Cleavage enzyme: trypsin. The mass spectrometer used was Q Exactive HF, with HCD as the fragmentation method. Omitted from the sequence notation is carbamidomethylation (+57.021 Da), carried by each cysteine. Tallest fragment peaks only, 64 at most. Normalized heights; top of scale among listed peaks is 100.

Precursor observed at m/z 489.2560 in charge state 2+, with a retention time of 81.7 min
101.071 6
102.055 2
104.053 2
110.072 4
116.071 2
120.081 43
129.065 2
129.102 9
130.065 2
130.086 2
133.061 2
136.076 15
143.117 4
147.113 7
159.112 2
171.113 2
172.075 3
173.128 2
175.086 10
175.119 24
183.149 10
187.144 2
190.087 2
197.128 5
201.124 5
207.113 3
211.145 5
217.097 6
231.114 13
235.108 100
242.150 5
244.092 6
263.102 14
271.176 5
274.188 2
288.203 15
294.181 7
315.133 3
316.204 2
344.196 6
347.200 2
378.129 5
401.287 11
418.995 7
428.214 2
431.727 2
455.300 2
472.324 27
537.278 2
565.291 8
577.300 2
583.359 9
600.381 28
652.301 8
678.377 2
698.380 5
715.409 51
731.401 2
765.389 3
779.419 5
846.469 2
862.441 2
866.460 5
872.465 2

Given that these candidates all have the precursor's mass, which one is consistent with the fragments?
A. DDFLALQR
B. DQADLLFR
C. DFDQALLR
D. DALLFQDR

Which one? C, DFDQALLR.

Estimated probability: 0.99
Fragment ions:
a2	235.11
y6	715.41
imm F	120.08
y5	600.38
y4	472.32
y1	175.12
y2	288.20
b2	263.10
y3	401.29
y5-NH3	583.36
int. DQ	244.09
imm Q	101.07
b3	378.13
y6-NH3	698.38
y2-NH3	271.18
int. DQA	315.13
int. DQAL	428.21
y4-NH3	455.30